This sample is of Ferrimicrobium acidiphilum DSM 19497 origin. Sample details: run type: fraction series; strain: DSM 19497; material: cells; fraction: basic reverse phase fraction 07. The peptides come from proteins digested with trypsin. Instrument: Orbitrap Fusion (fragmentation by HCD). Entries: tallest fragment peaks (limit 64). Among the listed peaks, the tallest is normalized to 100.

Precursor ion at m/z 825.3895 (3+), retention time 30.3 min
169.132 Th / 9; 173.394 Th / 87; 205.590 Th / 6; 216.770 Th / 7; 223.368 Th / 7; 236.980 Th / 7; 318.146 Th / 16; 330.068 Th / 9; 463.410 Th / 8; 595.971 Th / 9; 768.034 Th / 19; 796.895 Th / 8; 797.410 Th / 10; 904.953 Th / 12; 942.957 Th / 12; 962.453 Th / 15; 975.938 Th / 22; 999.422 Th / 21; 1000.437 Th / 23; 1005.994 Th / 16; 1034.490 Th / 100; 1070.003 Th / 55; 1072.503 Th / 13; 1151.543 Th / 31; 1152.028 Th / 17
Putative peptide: ATYAGSDSEAVVSYRPGDLAMGEK
Match confidence: 90%
Mods: none; Theoretical neutral mass: 2473.1431 Da; Precursor mass error: +1.4 ppm; Backbone bonds with an ion: 8 of 23; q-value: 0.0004; Protein match: Putative transcriptional regulator YvhJ (yvhJ, A0A0D8FXJ1); Protein positions: 414-437; Termini: one end was not made by the enzyme; Order taken from the database: A1-T2, S8-E9, A10-V12, S13-K24
Identified fragments:
318.146  b3-H2O
768.034  y22^3
796.895  y15^2
904.953  y17^2
962.453  y18^2
1005.994  y19^2
1034.490  y20^2
1070.003  y21^2
1151.543  b12